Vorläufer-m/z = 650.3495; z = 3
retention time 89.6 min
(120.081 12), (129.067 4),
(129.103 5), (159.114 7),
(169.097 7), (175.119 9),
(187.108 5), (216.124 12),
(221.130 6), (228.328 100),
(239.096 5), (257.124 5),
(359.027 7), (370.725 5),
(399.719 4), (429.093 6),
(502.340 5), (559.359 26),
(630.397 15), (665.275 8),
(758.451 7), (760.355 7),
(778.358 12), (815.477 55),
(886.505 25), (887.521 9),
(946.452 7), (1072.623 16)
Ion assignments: imm(F) (120.081) | int. AG (129.067) | int. VS-CO (159.114) | int. VS-H2O (169.097) | y1 (175.119) | int. VS (187.108) | a2 (221.130) | int. AGQ (257.124) | y7-H2O 2+ (370.725) | y4 (502.340) | y5 (559.359) | y6 (630.397) | b6 (665.275) | y7 (758.451) | b7-H2O (760.355) | b7 (778.358) | y8 (815.477) | y9 (886.505) | b9-H2O (946.452) | y11 (1072.623)
Leading candidate: FTEADTLVSVAGQAGILTR (prob. 99%)
Modifications: none
Molecular formula: C85H141N23O29
Precursor error: +0.1 ppm
Bond coverage: 10 of 18
Observed mass: 1948.027 Da
Residues whose order the peaks leave open: F1-T6, S9-V10, I16-T18

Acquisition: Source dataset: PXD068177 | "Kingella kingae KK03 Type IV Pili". The specimen is from Kingella kingae PYKK081. Recorded for this sample: strain: KK03; genotype: wild type; material: purified type IV pili; medium: chocolate agar. Digestion enzyme: trypsin. Analysis was carried out on Orbitrap Exploris 480.